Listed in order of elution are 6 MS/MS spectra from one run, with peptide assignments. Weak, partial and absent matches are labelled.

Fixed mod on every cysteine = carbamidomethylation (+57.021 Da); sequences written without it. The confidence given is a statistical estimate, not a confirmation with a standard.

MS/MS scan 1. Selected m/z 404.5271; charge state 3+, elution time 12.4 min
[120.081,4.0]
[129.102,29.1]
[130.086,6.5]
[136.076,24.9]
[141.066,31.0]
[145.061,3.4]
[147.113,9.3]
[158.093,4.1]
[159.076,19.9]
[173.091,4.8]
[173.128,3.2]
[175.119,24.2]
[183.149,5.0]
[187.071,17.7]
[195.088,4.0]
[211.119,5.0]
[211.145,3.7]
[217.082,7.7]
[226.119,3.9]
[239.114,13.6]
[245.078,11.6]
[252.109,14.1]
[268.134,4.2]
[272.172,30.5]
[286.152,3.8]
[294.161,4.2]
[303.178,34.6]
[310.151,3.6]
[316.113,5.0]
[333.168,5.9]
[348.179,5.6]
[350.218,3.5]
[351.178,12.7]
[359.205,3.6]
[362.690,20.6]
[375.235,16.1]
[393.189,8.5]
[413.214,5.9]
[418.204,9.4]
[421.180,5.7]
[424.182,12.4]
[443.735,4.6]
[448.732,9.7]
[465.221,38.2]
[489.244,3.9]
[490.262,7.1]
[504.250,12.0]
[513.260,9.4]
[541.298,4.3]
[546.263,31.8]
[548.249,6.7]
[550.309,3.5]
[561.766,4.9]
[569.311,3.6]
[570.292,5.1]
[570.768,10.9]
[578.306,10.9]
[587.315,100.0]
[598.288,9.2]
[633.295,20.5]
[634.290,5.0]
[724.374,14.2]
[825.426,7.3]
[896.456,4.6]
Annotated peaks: 158.093 (y1-NH3), 159.076 (a2), 175.119 (y1), 187.071 (b2), 294.161 (y5 2+), 310.151 (int(ATH)), 316.113 (b3), 362.690 (y6 2+), 375.235 (y3), 413.214 (y7 2+), 448.732 (y8 2+), 490.262 (y4), 504.250 (y9-H2O 2+), 561.766 (y10-H2O 2+), 570.292 (y5-NH3), 570.768 (y10 2+), 587.315 (y5), 724.374 (y6), 825.426 (y7), 896.456 (y8)
Peptide call: ADEATHPDSLR - 0.99
Monoisotopic mass: 1210.5578 Da
Precursor error: +1.4 ppm
Bond coverage: 9 of 10

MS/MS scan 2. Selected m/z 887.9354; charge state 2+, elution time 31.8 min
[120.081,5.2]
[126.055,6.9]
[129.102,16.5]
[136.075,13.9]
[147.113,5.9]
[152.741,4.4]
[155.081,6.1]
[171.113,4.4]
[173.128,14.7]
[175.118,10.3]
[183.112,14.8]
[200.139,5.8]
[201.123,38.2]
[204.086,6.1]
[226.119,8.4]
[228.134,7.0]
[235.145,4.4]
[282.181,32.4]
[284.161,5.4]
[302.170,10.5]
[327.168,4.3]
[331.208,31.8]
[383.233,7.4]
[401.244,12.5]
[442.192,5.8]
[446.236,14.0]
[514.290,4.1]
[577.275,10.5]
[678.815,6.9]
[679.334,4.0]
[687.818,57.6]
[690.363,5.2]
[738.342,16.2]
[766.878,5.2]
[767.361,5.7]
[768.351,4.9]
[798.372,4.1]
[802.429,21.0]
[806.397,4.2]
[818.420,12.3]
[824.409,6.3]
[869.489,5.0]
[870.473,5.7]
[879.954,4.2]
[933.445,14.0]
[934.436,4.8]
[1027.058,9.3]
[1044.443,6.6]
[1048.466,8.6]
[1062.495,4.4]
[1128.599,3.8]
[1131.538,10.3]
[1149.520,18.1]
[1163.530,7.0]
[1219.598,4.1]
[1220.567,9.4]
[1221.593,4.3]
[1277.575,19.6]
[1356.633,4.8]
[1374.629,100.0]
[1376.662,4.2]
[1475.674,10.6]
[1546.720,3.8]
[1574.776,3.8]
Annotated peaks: 155.081 (int(PG)), 173.128 (a2), 175.118 (y1), 183.112 (b2-H2O), 201.123 (b2), 226.119 (int(PGA)), 282.181 (b3-H2O), 284.161 (int(TVT-H2O)), 302.170 (int(TVT)), 327.168 (int(TPGA)), 331.208 (y3), 442.192 (int(PGATD)), 446.236 (y4), 577.275 (y5), 678.815 (y13-H2O 2+), 687.818 (y13 2+), 690.363 (y6), 738.342 (y14 2+), 818.420 (y7), 824.409 (b9-H2O), 933.445 (y8), 1048.466 (y9), 1149.520 (y10), 1220.567 (y11), 1277.575 (y12), 1374.629 (y13), 1475.674 (y14)
Peptide call: VTVTPGATDDQIMDGVR - 0.99
Monoisotopic mass: 1773.8567 Da
Precursor error: -0.3 ppm
Bond coverage: 14 of 16

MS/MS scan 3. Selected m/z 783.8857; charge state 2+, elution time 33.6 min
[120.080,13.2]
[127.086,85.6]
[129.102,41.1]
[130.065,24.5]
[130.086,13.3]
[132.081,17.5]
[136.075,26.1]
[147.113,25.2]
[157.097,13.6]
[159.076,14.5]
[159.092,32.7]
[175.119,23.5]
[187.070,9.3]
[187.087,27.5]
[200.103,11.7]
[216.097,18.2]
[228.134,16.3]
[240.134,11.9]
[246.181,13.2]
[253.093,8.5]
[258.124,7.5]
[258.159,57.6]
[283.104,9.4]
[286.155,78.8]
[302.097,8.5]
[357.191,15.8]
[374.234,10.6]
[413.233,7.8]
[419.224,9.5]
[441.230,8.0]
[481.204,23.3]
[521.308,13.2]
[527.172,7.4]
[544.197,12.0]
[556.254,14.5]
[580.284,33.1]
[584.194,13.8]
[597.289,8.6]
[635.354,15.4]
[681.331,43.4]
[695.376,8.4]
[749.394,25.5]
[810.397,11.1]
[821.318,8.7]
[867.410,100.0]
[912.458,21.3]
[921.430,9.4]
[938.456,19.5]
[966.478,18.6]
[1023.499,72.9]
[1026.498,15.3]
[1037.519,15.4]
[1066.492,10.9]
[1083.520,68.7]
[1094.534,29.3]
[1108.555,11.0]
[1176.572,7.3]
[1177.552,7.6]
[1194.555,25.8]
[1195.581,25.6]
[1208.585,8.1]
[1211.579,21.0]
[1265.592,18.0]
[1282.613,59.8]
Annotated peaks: 129.102 (a2), 130.086 (y1-NH3), 136.075 (immonium Y), 147.113 (y1), 157.097 (b2), 419.224 (y4), 695.376 (y6), 810.397 (y7), 921.430 (y8-NH3), 938.456 (y8), 1037.519 (y9), 1108.555 (y10), 1195.581 (y11)
Peptide call: GVSQSAVQDYLNGTK - 0.90
Monoisotopic mass: 1565.7686 Da
Precursor error: -7.5 ppm
Bond coverage: 9 of 14

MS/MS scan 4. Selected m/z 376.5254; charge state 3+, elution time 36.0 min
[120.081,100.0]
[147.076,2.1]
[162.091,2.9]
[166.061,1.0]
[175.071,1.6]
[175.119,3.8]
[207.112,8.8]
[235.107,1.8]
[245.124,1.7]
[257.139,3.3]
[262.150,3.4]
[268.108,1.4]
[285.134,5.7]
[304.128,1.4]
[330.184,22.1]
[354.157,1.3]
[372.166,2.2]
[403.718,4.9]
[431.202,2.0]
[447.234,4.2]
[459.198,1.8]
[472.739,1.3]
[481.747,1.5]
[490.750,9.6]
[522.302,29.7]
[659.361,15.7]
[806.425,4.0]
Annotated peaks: 120.081 (immonium F), 147.076 (int(SS-CO)), 175.071 (int(SS)), 175.119 (y1), 207.112 (a2), 235.107 (b2), 245.124 (y2-NH3), 257.139 (int(FH-CO)), 262.150 (y2), 285.134 (int(FH)), 304.128 (b3-H2O), 330.184 (y5 2+), 354.157 (int(SFH-H2O)), 372.166 (int(SFH)), 403.718 (y6 2+), 447.234 (y7 2+), 459.198 (int(SSFH)), 481.747 (y8-H2O 2+), 490.750 (y8 2+), 522.302 (y4), 659.361 (y5), 806.425 (y6)
Peptide call: FSSFHFLSR - 0.99
Monoisotopic mass: 1126.5560 Da
Precursor error: -1.4 ppm
Bond coverage: 7 of 8

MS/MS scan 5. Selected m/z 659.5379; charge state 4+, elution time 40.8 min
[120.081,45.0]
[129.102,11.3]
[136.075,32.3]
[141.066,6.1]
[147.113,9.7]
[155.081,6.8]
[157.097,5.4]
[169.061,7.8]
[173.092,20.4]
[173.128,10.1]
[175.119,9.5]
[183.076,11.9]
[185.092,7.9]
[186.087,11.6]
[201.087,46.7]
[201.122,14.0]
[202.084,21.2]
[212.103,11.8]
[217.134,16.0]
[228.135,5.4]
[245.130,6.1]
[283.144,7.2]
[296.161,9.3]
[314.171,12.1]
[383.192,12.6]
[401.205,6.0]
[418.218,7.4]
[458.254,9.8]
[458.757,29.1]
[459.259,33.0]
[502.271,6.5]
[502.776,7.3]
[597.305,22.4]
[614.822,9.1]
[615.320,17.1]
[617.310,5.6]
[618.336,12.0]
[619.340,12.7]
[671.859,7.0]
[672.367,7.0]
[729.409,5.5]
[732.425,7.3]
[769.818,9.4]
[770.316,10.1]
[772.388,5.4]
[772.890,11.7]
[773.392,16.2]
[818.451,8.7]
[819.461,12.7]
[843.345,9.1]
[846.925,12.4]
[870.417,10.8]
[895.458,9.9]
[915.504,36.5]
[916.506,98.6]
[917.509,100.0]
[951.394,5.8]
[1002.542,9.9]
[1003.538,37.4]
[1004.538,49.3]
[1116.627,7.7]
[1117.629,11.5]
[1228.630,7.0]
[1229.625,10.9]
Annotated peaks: 120.081 (immonium F), 129.102 (y1-H2O), 136.075 (immonium Y), 147.113 (y1), 202.084 (b2), 769.818 (y13 2+), 770.316 (y13 2+ isotope), 843.345 (y14 2+), 951.394 (y8)
Peptide call: SNYFNPNLFAEYSHSFGDHNM[Oxidation]K - 0.60

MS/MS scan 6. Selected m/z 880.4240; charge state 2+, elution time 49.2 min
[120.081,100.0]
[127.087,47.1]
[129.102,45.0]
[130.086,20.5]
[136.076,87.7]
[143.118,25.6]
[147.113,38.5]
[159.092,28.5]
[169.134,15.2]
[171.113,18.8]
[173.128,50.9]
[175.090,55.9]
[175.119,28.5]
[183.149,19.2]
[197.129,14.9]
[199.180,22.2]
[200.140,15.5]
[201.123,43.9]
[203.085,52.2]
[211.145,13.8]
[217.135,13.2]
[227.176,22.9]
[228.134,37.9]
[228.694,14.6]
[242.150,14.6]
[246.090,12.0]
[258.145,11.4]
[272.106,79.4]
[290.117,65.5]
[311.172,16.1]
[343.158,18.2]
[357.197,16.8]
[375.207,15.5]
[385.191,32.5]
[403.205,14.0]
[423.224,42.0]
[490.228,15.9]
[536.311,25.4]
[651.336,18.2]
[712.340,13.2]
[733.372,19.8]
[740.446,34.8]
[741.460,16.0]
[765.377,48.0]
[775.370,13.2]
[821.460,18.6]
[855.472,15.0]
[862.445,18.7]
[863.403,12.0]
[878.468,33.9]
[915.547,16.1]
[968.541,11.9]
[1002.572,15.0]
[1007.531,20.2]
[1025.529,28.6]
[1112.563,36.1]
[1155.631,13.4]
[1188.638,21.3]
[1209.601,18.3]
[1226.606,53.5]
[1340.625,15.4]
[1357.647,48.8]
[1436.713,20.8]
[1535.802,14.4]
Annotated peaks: 120.081 (immonium F), 129.102 (y1-H2O), 130.086 (y1-NH3), 143.118 (int(GI-CO)), 147.113 (y1), 171.113 (int(GI)), 200.140 (int(IN-CO)), 228.134 (int(IN)), 246.090 (int(MN)), 258.145 (y2-H2O), 272.106 (b3-H2O), 290.117 (b3), 375.207 (a4), 385.191 (b4-H2O), 403.205 (b4), 423.224 (y3), 490.228 (int(FIND)), 536.311 (y4), 651.336 (y5), 765.377 (y6), 878.468 (y7), 1025.529 (y8), 1112.563 (y9), 1226.606 (y10), 1340.625 (y11-NH3), 1357.647 (y11)
Peptide call: TMGIMNSFINDIFEK - 0.99
Monoisotopic mass: 1758.8321 Da
Precursor error: +0.8 ppm
Bond coverage: 11 of 14

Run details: Proteins were digested with trypsin. The fragmentation method was HCD, and the measurements were made on Q Exactive HF.